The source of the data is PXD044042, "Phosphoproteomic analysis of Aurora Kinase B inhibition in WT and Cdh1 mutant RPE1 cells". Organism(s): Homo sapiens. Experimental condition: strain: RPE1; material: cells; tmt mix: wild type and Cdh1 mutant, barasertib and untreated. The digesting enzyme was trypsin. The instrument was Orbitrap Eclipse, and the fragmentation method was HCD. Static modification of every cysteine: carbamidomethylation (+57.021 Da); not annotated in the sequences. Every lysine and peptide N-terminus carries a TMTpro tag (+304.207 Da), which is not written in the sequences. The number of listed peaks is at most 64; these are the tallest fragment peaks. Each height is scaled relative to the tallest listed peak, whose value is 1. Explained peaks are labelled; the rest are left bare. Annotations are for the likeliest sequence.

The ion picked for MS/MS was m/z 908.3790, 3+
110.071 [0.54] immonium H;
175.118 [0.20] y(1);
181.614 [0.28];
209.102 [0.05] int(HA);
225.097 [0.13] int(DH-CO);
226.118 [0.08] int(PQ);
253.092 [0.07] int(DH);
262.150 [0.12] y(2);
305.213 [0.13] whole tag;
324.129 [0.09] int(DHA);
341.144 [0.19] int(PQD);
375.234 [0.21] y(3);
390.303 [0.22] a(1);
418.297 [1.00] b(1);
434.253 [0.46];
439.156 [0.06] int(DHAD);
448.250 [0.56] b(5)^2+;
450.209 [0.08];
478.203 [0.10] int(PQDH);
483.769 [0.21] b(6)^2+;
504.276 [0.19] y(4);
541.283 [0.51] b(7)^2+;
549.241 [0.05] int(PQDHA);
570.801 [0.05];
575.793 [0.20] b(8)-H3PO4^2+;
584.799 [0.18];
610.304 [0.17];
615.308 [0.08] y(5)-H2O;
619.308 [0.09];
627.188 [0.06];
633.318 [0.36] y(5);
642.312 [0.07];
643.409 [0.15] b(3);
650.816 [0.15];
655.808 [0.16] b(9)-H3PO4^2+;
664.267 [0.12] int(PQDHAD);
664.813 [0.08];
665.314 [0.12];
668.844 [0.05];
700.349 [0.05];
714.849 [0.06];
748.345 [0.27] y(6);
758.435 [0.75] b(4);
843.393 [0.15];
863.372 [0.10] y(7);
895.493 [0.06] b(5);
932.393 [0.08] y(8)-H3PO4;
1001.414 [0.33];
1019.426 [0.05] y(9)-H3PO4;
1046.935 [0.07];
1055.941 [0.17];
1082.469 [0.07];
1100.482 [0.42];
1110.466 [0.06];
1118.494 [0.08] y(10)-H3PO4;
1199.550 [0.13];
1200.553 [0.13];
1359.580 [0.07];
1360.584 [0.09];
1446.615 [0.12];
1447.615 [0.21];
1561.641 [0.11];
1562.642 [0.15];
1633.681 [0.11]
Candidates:
#1 LPQDHADS[+79.9663]CVVSS[+79.9663]DDEELSR (0.80)
#2 LPQDHADS[+79.9663]CVVS[+79.9663]SDDEELSR (0.20)